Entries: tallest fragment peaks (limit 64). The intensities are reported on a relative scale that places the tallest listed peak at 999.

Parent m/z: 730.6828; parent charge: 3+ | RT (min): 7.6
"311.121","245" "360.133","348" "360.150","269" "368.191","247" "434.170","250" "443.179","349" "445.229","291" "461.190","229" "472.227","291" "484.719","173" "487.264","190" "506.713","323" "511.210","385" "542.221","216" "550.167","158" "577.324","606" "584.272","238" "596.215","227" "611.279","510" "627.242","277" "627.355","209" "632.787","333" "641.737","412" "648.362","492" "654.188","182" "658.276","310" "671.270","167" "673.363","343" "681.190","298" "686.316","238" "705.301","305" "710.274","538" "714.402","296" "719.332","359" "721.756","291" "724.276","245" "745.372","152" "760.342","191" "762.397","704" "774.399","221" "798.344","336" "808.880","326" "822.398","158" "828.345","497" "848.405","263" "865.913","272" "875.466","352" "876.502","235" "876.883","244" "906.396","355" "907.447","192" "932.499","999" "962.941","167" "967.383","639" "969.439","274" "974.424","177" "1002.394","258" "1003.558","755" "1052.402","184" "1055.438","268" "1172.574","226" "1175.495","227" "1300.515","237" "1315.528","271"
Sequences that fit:
- TEETPNDNTANAGINASITEK (confidence 90%)
Mods: none; Elemental formula: C88H144N26O39; Monoisotopic mass: 2189.0084 Da; Bonds covered: 8 of 20; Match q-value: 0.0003; Taxon: Plasmodium berghei; Neutral mass: 2189.027 Da; Order not shown by the fragments: T1-T4, P5-T9, A10-N11, S17-K21
Ions assigned:
m/z 577.32: y5
m/z 648.36: y6
m/z 762.40: y7
m/z 875.47: y8
m/z 932.50: y9
m/z 1003.56: y10
m/z 461.19: b4
m/z 1002.39: b9
m/z 1315.53: b13
m/z 745.37: y7-NH3
m/z 907.45: y18-NH3(2+)
m/z 443.18: b4-H2O
m/z 1055.44: b10-H2O
m/z 542.22: internal-PNDNT

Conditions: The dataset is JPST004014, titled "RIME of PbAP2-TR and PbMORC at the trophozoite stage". In terms of species, the sample is from Plasmodium berghei. The sample: material: parasites from infected mouse whole blood; time: 12 h post infection (trophozoite stage); extract: anti-GFP chromatin immunoprecipitation (RIME). Proteins were digested with trypsin.